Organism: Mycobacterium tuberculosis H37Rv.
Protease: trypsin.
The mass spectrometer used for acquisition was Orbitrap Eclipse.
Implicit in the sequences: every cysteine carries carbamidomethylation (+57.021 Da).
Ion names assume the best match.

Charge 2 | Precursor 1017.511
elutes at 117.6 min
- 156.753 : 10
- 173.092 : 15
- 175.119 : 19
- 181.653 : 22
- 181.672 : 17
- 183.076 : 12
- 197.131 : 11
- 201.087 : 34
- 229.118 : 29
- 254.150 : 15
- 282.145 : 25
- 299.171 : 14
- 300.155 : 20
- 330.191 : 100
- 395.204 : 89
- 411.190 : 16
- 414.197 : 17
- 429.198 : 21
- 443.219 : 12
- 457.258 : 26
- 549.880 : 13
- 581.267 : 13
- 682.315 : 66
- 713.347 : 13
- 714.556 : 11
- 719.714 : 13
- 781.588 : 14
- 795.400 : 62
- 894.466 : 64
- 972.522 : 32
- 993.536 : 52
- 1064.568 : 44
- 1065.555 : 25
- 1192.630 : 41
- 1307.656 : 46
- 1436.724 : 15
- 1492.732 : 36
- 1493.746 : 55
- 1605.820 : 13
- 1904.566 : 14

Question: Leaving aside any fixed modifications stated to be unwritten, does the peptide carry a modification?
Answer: The answer is no.

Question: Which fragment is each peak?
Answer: 173.092 is a2; 175.119 is y1; 183.076 is b2-H2O; 201.087 is b2; 229.118 is int(VE); 282.145 is b3-H2O; 299.171 is int(LGQ); 300.155 is b3; 395.204 is y3; 411.190 is b4-H2O; 414.197 is int(LGQD); 429.198 is b4; 581.267 is y5; 682.315 is y6; 795.400 is y7; 894.466 is y8; 993.536 is y9; 1064.568 is y10; 1192.630 is y11; 1307.656 is y12; 1436.724 is b14-NH3; 1492.732 is y14; 1493.746 is y14 13C; 1605.820 is y15

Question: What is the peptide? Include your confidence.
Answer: EAVELGQDQAVVITADGYR
Confidence: 99%

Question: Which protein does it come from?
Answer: Glutamine--fructose-6-phosphate aminotransferase [isomerizing] (glmS, P9WN49), residues 210 to 228.

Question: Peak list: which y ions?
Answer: y1, y3, y5, y6, y7, y8, y9, y10, y11, y12, y14 and y15.

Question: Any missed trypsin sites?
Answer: The peptide contains none.

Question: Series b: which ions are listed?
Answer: b2, b3 and b4.